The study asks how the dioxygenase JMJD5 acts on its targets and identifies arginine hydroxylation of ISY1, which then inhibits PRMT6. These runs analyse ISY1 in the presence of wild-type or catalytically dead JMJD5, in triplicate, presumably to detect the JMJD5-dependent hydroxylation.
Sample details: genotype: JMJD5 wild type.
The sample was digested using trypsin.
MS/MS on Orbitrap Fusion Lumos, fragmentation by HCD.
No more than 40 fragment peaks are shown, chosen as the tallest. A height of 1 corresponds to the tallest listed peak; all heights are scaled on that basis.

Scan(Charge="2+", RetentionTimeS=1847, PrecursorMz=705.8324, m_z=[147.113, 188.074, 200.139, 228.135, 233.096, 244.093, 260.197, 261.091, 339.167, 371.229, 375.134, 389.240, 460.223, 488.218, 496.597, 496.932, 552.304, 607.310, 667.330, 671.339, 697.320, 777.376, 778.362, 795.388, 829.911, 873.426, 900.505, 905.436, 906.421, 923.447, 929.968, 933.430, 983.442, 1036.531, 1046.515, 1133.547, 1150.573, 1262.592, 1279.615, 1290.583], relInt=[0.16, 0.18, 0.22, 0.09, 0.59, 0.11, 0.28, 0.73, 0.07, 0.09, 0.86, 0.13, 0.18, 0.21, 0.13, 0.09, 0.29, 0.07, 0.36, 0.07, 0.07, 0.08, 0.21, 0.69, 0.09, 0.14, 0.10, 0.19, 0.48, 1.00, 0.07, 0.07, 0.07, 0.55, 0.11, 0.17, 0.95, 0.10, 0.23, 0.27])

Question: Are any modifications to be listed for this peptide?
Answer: No reportable modification.

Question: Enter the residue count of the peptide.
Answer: The peptide is 11 residues long.

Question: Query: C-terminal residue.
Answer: Lysine, written K.

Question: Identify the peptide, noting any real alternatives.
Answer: MENLQQDYELK
Certainty: 99%

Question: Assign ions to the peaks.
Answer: y7 = 923.447, y9 = 1150.573, b3 = 375.134, b2 = 261.091, y6 = 795.388, a2 = 233.096, y8 = 1036.531, y7-17 = 906.421, y5 = 667.330, y4 = 552.304, y2 = 260.197, y10 = 1279.615, int. NL-28 = 200.139, b4 = 488.218, y6-17 = 778.362, y7-18 = 905.436, a4 = 460.223, y9-17 = 1133.547, y1 = 147.113, y3 = 389.240, int. EN = 244.093, y10-17 = 1262.592, int. NL = 228.135, y3-18 = 371.229, y6-18 = 777.376, parent-17^2 = 697.320

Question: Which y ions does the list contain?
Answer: y1, y2, y3, y4, y5, y6, y7, y8, y9 and y10.

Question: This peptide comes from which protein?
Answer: Protein fantom (RPGRIP1L, Q68CZ1, Homo sapiens), residues 537 to 547 (not unique: other genes encoding it, 1).

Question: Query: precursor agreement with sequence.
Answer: The theoretical value, m/z 705.8321, yields a relative error of +0.4 ppm.